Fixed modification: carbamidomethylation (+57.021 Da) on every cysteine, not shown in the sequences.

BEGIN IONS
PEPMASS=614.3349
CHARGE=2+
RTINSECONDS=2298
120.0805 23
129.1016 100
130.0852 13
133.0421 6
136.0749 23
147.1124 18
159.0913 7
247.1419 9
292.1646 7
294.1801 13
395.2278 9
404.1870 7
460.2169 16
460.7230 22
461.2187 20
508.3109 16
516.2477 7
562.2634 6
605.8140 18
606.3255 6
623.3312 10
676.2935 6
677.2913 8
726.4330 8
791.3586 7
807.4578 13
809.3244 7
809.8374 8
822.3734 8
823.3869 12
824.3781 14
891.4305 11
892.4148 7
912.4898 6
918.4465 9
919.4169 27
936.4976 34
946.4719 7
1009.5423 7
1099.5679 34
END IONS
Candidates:
- KYEAIDLTFK (firm, 99%)
Monoisotopic mass: 1226.6547 Da; Share of listed intensity explained: 56%; Bonds covered: 8 of 9; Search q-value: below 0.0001; Species: Caenorhabditis elegans; Neutral mass: 1226.655 Da; Residues whose order the peaks leave open: A4-I5
Labelled peaks: 129.1016 is y1-H2O; 1099.5679 is y9; 936.4976 is y8; 120.0805 is immonium F; 136.0749 is immonium Y; 147.1124 is y1; 605.8140 is precursor-NH3^2+; 508.3109 is y4; 294.1801 is y2; 807.4578 is y7; 130.0852 is y1-NH3; 623.3312 is y5; 395.2278 is y3; 292.1646 is b2

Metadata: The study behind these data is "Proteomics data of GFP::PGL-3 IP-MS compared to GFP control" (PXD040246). The sample under study is from Caenorhabditis elegans. Conditions of this sample: material: embryos; treatment: heat stress (26 °C); extract: GFP-Trap immunoprecipitation. The proteins had been digested by trypsin. Run on Orbitrap Exploris 480, fragmented with HCD.